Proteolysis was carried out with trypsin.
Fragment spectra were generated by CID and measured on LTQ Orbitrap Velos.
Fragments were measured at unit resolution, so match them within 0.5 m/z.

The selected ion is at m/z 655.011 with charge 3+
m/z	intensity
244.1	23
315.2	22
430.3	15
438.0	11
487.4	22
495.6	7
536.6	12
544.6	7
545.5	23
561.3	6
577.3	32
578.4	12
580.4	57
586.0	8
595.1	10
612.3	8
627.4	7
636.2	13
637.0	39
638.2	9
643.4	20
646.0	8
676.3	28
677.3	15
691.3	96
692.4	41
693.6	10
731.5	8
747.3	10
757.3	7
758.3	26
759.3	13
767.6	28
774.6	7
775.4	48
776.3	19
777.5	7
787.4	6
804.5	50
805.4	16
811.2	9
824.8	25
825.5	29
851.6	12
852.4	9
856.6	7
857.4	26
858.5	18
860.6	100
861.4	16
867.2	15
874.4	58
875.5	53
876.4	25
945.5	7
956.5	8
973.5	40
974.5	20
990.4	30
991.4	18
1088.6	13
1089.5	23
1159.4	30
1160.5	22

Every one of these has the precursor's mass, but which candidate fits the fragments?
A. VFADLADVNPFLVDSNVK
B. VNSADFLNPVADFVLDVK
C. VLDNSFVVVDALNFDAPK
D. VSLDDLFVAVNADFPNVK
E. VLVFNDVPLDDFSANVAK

Choice C (VLDNSFVVVDALNFDAPK).

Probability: 99%
Assigned peaks: b16^2 at 860.6 | y6 at 691.3 | b8 at 874.4 | b11^2 at 580.4 | y8 at 875.5 | y7 at 804.5 | b7 at 775.4 | y6 13C at 692.4 | b9 at 973.5 | b12^2 at 637.0 | y5 at 577.3 | b11 at 1159.4 | y9 at 990.4 | b14^2 at 767.6 | b6 at 676.3 | b8-NH3 or y8-H2O at 857.4 | b7-NH3 or b14-H2O^2 at 758.3 | b15^2 at 824.8 | y8 13C at 876.4 | y2 at 244.1 | y10 at 1089.5 | y10^2 at 545.5 | b11 13C at 1160.5 | y3 at 315.2 | b9^2 at 487.4 | b9 13C at 974.5 | b7 13C at 776.3 | y9 13C at 991.4 | y7 13C at 805.4 | b6 13C at 677.3 | y4 at 430.3 | b10 at 1088.6 | y5 13C at 578.4 | b16-H2O^2 at 851.6 | y11^2 at 595.1 | b9-NH3 at 956.5 | y9^2 at 495.6 | a9 at 945.5 | b7-H2O at 757.3 | y7-NH3 at 787.4